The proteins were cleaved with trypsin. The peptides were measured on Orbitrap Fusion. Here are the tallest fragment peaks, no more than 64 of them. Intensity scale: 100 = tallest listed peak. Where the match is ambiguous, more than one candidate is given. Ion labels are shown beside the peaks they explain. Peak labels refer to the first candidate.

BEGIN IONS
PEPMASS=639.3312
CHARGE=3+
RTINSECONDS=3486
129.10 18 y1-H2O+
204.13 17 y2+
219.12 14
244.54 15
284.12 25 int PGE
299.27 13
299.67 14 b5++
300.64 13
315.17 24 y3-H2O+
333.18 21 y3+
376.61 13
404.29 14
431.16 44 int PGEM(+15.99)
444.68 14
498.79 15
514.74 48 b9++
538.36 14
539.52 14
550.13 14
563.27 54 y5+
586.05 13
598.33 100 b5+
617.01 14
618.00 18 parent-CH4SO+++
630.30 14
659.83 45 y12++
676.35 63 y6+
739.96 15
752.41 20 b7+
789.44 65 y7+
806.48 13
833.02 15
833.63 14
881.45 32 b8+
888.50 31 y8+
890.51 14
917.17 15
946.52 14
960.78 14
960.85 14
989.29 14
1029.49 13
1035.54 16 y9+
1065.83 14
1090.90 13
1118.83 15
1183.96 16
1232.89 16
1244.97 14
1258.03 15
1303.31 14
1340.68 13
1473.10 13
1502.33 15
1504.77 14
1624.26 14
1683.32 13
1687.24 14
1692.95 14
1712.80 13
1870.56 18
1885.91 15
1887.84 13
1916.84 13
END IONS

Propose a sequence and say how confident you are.
VRDVQPGEM(+15.99)VIITEEGK (very high, 99%)